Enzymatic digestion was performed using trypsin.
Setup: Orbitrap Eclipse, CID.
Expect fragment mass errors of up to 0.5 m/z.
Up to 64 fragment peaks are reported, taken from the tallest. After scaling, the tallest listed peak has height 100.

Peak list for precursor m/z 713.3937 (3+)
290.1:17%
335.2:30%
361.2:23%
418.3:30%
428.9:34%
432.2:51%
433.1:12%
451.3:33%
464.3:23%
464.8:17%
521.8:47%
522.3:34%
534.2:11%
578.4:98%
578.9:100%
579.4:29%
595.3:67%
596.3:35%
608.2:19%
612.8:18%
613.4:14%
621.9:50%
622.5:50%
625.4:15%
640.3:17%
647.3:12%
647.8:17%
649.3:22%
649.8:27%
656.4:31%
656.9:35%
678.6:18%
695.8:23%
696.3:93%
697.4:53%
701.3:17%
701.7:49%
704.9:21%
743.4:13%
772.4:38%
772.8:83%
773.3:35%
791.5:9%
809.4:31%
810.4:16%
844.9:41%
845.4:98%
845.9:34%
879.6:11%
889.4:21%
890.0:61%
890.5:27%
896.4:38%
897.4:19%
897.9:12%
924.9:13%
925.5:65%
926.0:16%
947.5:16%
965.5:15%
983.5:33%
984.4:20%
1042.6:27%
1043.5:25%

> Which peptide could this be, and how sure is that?
1. [+304.2071]-LPLDLADLSSLTYAADR (0.99)

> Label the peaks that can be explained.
{"290.1": "y2", "361.2": "y3", "418.3": "b1", "432.2": "y4", "433.1": "y4+i", "578.4": "b8(2+)", "595.3": "y5", "621.9": "b9(2+)", "656.4": "b10-H2O(2+)", "696.3": "y6", "697.4": "y6+i", "743.4": "b4", "772.8": "b12(2+)", "809.4": "y7", "810.4": "y7+i", "844.9": "b13-H2O(2+)", "890.0": "b14(2+)", "896.4": "y8", "897.4": "y8+i", "925.5": "b15(2+)", "965.5": "y9-H2O", "983.5": "y9", "984.4": "y9+i", "1042.6": "b7"}